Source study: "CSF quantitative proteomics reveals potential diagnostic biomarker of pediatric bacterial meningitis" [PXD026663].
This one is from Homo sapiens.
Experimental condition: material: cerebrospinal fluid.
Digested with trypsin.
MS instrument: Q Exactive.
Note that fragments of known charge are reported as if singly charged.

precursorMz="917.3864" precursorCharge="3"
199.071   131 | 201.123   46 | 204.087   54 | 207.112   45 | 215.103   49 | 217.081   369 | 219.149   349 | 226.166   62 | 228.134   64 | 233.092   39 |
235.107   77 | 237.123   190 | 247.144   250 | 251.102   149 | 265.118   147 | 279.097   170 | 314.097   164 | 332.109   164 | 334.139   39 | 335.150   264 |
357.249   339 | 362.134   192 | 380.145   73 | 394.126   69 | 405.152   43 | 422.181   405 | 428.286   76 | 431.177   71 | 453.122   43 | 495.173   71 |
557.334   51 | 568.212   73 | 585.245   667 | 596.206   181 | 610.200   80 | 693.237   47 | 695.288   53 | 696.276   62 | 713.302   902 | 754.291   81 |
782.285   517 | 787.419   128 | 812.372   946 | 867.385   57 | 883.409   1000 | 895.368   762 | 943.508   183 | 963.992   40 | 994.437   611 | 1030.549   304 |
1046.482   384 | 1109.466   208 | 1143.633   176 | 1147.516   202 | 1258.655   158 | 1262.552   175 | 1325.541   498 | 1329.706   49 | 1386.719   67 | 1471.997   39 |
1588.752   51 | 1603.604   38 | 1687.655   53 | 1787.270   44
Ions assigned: int DT-H2O 199.071, int YA-CO 207.112, int VD 215.103, int DT 217.081, int VQ 228.134, int YS-H2O 233.092, int YA 235.107, int TY-CO 237.123, int YS 251.102, int TY 265.118, int DY 279.097, int DTD-H2O 314.097, int DTD 332.109, y2 335.150, int TDY-H2O 362.134, int TDY 380.145, int DYD 394.126, y3-NH3 405.152, y3 422.181, int VDTD 431.177, int DTDY 495.173, a5 568.212, y4 585.245, b5 596.206, y5-H2O 695.288, y5-NH3 696.276, y5 713.302, a6 754.291, b6 782.285, y6 812.372, y7 883.409, b7 895.368, b8 994.437, y8 1046.482, b9 1109.466, y9 1147.516, y10 1262.552, b11 1325.541, b14-NH3 1687.655
Best candidate: (cam)-GNDDHWIVDTDYDTYAVQYSC(cam)R [0.30]; else GNDDH(cam)WIVDTDYDTYAVQYSC(cam)R [0.25]; else GNDD(cam)HWIVDTDYDTYAVQYSC(cam)R [0.10]; else GND(cam)DHWIVDTDYDTYAVQYSC(cam)R [0.10]
Same sequence; the site is what is uncertain.
Measured neutral mass: 2749.137 Da